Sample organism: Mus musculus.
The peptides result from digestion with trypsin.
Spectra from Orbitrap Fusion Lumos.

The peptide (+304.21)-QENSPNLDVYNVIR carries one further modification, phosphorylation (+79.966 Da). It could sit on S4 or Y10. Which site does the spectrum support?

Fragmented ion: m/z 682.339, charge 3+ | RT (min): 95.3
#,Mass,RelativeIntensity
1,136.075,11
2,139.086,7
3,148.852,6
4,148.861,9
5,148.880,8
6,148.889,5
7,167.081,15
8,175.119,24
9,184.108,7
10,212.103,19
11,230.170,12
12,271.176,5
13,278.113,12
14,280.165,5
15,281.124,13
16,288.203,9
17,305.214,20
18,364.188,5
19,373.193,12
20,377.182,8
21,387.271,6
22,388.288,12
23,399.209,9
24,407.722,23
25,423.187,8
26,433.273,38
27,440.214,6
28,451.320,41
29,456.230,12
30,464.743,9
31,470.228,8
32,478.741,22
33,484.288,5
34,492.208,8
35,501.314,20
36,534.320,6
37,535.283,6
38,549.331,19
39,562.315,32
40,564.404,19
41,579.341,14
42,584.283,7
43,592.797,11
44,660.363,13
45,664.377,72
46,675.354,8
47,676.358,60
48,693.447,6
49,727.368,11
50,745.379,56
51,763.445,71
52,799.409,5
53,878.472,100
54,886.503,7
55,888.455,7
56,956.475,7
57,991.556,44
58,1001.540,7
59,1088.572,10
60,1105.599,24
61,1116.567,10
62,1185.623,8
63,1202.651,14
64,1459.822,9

Site: S4. Peptide: (+304.21)-QENS(+79.97)PNLDVYNVIR. S4, not Y10, is consistent with y5 at 664.377, y6 at 763.445 and y7 at 878.472.

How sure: 0.99
Assignments: 175.119 -> y1 +R, 288.203 -> y2 +I, 387.271 -> y3 +V, 501.314 -> y4 +N, 664.377 -> y5 +Y, 763.445 -> y6 +V, 878.472 -> y7 +D, 991.556 -> y8 +L, 1105.599 -> y9 +N, 1202.651 -> y10 +P, 433.273 -> b1 +(+304.21)-Q, 562.315 -> b2 +E, 676.358 -> b3 +N, 271.176 -> y2-NH3, 484.288 -> y4-NH3, 1088.572 -> y9-NH3, 1185.623 -> y10-NH3, 745.379 -> b4-H3PO4, 956.475 -> b6-H3PO4, 534.320 -> a2, 184.108 -> int PN-CO, 212.103 -> int PN, 278.113 -> int YN, 377.182 -> int VYN, 440.214 -> int PNLD, 492.208 -> int DVYN, 136.075 -> Imm-Y, 305.214 -> whole tag